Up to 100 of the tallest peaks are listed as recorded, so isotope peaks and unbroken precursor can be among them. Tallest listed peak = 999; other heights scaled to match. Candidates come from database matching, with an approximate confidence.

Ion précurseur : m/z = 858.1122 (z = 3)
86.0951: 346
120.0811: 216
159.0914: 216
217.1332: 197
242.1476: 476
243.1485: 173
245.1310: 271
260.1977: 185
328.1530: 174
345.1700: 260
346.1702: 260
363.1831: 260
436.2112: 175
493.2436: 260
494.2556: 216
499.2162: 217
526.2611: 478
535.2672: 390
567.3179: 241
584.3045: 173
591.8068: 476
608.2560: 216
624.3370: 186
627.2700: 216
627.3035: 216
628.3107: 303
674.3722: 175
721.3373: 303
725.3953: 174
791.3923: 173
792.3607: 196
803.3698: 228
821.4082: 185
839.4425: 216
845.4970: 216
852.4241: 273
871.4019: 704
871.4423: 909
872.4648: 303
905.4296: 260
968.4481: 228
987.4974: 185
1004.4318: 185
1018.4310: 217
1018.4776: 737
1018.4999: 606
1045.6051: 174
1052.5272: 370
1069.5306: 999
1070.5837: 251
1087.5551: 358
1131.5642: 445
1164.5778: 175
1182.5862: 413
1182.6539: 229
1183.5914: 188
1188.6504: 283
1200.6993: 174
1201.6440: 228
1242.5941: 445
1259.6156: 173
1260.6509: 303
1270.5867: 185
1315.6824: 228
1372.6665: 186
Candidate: TPGDQILNFTILQIFPFTYESK (near certain, 99%)
Chemical formula: C122H182N26O35
Precursor mass error: -4.4 ppm
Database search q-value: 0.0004
Protein: Probable phospholipid-transporting ATPase IIA (ATP9A, O75110)
Identified fragments: 1069.5306 -> b10-H2O, 1018.4776 -> y8, 526.2611 -> y4, 1131.5642 -> y9, 1242.5941 -> y10-NH3, 1087.5551 -> b10, 86.0951 -> L/I immonium, 852.4241 -> parent-NH3 3+, 345.1700 -> y3-H2O, 363.1831 -> y3, 493.2436 -> internal FPFT, 499.2162 -> b5, 120.0811 -> F immonium, 627.3035 -> y5, 839.4425 -> b8, 624.3370 -> internal PGDQIL, 821.4082 -> b8-H2O, 436.2112 -> y7 2+, 725.3953 -> b7, 1259.6156 -> y10

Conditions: The sample was obtained from Homo sapiens. Digestion: trypsin. Source instrument: TripleTOF 5600.